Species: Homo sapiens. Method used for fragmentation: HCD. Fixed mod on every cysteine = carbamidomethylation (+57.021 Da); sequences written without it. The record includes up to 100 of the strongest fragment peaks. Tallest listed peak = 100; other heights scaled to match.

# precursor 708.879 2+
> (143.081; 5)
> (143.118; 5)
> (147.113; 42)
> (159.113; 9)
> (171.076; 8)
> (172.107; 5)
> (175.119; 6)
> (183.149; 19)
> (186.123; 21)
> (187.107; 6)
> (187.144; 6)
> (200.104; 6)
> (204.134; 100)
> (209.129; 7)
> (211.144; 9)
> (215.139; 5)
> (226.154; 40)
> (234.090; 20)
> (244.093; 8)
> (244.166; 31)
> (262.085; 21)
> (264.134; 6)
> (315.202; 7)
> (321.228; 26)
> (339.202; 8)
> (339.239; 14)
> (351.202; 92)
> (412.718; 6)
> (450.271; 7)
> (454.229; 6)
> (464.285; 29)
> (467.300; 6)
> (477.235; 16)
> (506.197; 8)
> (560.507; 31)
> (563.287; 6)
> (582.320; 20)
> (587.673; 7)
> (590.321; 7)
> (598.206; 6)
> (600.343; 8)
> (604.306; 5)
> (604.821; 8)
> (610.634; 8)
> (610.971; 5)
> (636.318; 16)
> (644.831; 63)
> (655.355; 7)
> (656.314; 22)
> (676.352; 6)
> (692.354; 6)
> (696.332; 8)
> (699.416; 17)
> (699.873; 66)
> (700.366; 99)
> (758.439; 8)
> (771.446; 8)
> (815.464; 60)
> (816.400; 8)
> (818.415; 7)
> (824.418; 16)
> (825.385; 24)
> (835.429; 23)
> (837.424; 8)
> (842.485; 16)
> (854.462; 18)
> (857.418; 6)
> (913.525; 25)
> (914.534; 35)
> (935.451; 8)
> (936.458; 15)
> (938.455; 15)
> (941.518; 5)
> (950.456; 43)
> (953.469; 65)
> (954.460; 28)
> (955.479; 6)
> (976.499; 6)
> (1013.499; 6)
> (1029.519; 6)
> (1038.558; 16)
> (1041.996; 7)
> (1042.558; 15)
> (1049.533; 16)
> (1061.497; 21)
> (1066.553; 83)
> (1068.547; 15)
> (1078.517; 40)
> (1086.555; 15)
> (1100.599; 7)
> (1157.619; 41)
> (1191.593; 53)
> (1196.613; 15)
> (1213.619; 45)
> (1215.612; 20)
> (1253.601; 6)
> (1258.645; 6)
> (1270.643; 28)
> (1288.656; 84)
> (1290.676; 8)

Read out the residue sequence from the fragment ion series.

The precursor appears at m/z 708.879 with charge 2+; its neutral mass is 1415.743 Da.

y ladder, starting at 19.018 for water plus a proton, read from the C-terminus:
y1 147.113: +128.095 = K
y2 204.134: +57.021 = G
y3 351.202: +147.068 = F
y4 464.285: +113.083 = L/I
y 835.429: +371.144 = an open gap
y 950.456: +115.027 = D
y 1078.517: +128.061 = Q
y 1191.593: +113.076 = L/I
y 1288.656: +97.063 = P
From the final y ion to the full peptide (MH+): 128.09 = K

The b series is read from the N-terminus and starts from a proton (1.007):
b2 226.154: +225.147 = a gap (could be K + P, in either order)
b3 339.239: +113.085 = L/I
b4 467.300: +128.061 = Q
b5 582.320: +115.020 = D
b7 824.418: +242.098 = a gap (could be N + Q, in either order)
b8 953.469: +129.051 = E
b9 1066.553: +113.084 = L/I
b10 1213.619: +147.066 = F
b11 1270.643: +57.024 = G
From the final b ion to the full peptide (MH+, water subtracted): 128.10 = K

What the steps support is KPLQD{242.098}ELFGK; they leave the rest open. Any L could be I.

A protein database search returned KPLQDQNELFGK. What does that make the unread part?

242.098 = QN (calculated 242.102)
The whole peptide comes to 1415.741 Da, against 1415.743 measured.

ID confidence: confident, 99%
Peak annotations:
ion	m/z
y_1	147.113
y_2	204.134
y_3	351.202
y_4	464.285
y_7	835.429
y_8	950.456
y_9	1078.517
y_10	1191.593
y_11	1288.656
y_11^2	644.831
b_2	226.154
b_3	339.239
b_4	467.300
b_5	582.320
b_7	824.418
b_7^2	412.718
b_8	953.469
b_8^2	477.235
b_9	1066.553
b_10	1213.619
b_11	1270.643
y_2-H2O	186.123
y_2-NH3	187.107
y_9-NH3	1061.497
y_11-NH3^2	636.318
b_2-NH3	209.129
b_3-H2O	321.228
b_4-NH3	450.271
b_8-H2O	935.451
b_9-NH3	1049.533
b_11-NH3	1253.601
a_9	1038.558
precursor-H2O^2	699.873
precursor-NH3^2	700.366
internal-PL-CO	183.149
internal-PL	211.144
internal-QD	244.093
internal-PLQ	339.202
internal-PLQD	454.229
internal-PLQDQN	696.332